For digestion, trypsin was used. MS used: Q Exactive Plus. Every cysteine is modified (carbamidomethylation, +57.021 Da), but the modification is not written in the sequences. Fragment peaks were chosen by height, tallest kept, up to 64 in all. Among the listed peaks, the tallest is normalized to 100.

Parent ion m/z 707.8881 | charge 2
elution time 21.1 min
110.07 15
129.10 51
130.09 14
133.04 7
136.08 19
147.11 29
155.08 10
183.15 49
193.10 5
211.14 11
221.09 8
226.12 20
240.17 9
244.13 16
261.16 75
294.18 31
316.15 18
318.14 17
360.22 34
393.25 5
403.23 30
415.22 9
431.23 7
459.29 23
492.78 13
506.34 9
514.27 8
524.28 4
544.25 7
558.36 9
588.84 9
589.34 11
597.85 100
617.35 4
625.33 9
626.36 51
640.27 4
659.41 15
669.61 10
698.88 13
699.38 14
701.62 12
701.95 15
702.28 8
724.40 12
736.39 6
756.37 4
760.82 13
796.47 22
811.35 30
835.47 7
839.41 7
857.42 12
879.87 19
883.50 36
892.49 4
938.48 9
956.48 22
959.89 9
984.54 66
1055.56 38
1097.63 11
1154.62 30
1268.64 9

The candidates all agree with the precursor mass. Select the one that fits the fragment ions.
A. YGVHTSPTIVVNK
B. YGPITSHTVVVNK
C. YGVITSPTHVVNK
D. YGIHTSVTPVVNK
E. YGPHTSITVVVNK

B fits best.

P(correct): 99%
Fragment matches: {"y11++": 597.85, "y2": 261.16, "y9": 984.54, "y12++": 626.36, "y1-H2O": 129.10, "internal-PI-CO": 183.15, "b10": 1055.56, "y8": 883.50, "y3": 360.22, "a4": 403.23, "b11": 1154.62, "y1": 147.11, "y4": 459.29, "y7": 796.47, "b9": 956.48, "immonium Y": 136.08, "b3": 318.14, "y2-NH3": 244.13, "y6": 659.41, "immonium H": 110.07, "precursor-NH3++": 699.38, "y1-NH3": 130.09, "y9++": 492.78, "precursor-H2O++": 698.88, "b8": 857.42, "internal-PI": 211.14, "y11-H2O++ iso1": 589.34, "y10": 1097.63, "internal-GP": 155.08, "y5": 558.36, "y11-H2O++": 588.84, "b9-H2O": 938.48, "b2": 221.09, "b5-H2O": 514.27, "b4": 431.23, "b8-H2O": 839.41, "a2": 193.10, "b7": 756.37, "y12-H2O++": 617.35}